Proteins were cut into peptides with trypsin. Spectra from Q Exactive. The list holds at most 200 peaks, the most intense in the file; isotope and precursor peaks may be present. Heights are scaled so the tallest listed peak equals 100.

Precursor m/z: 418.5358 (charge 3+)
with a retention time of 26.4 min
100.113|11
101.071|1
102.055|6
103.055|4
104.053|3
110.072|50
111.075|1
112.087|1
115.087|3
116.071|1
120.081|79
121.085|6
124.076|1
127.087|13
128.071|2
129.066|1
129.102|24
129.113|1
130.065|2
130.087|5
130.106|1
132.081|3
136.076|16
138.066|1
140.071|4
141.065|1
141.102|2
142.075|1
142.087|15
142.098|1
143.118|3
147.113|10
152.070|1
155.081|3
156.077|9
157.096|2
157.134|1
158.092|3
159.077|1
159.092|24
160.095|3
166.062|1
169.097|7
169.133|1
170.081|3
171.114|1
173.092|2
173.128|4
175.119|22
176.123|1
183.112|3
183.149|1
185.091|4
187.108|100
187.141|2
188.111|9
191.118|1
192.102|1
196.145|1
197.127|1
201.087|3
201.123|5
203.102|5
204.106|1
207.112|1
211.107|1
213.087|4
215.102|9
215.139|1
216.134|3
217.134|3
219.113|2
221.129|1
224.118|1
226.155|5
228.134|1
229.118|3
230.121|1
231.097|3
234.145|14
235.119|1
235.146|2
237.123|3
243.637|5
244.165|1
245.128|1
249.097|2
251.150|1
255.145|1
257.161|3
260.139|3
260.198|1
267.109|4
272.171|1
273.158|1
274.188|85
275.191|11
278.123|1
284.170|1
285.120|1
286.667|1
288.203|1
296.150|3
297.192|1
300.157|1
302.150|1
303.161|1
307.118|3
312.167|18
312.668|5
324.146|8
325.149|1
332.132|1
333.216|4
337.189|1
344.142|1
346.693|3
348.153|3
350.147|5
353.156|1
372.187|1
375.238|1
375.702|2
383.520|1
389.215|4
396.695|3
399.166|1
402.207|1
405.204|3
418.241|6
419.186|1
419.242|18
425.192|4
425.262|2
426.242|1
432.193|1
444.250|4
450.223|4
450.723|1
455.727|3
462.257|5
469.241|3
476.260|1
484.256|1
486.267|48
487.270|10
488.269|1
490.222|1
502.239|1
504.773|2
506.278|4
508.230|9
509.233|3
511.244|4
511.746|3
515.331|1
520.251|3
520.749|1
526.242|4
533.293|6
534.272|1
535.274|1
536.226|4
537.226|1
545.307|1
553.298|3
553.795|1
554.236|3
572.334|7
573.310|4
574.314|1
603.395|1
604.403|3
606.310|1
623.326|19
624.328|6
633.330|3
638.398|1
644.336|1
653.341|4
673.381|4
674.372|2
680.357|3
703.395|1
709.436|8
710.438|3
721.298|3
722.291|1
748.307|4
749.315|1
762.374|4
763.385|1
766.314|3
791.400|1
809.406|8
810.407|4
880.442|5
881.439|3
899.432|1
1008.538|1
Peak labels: 175.119: y1; 274.188: y2; 389.215: y3; 486.267: y4; 243.637: y4^2+; 623.326: y5; 312.167: y5^2+; 809.406: y6; 405.204: y6^2+; 455.727: y7^2+; 520.251: y8^2+; 215.102: b2; 344.142: b3; 158.092: y1-NH3; 257.161: y2-NH3; 372.187: y3-NH3; 469.241: y4-NH3; 303.161: y5-H2O^2+; 791.400: y6-H2O; 396.695: y6-NH3^2+; 511.244: y8-H2O^2+; 187.108: a2; 185.091: internal PD-CO; 201.123: internal VE-CO; 203.102: internal ET-CO; 211.107: internal VE-H2O; 213.087: internal PD; 229.118: internal VE; 231.097: internal ET; 235.119: internal HP; 296.150: internal WH-CO; 324.146: internal WH; 350.147: internal HPD; 425.192: internal TWH; 536.226: internal WHPD; 554.236: internal ETWH; 102.055: Imm-E; 110.072: Imm-H; 112.087: Imm-R-NH3; 129.113: Imm-R; 159.092: Imm-W; 111.075: Imm-H isotope; 160.095: Imm-W isotope; 176.123: y1 isotope; 188.111: a2 isotope; 204.106: internal ET-CO isotope; 230.121: internal VE isotope; 275.191: y2 isotope; 312.668: y5^2+ isotope; 325.149: internal WH isotope; 487.270: y4 isotope; 488.269: y4 2nd isotope; 511.746: y8-H2O^2+ isotope; 520.749: y8^2+ isotope; 537.226: internal WHPD isotope; 624.328: y5 isotope; 810.407: y6 isotope
Proposed peptide: DVETWHPDVR
Probability: 0.99
PTMs: none
Molecular formula: C55H80N16O18
Theoretical neutral mass: 1252.5836 Da
Mass error: +1.5 ppm
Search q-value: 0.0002
Observed mass: 1252.586 Da
Residues the ladder does not order: D1-V2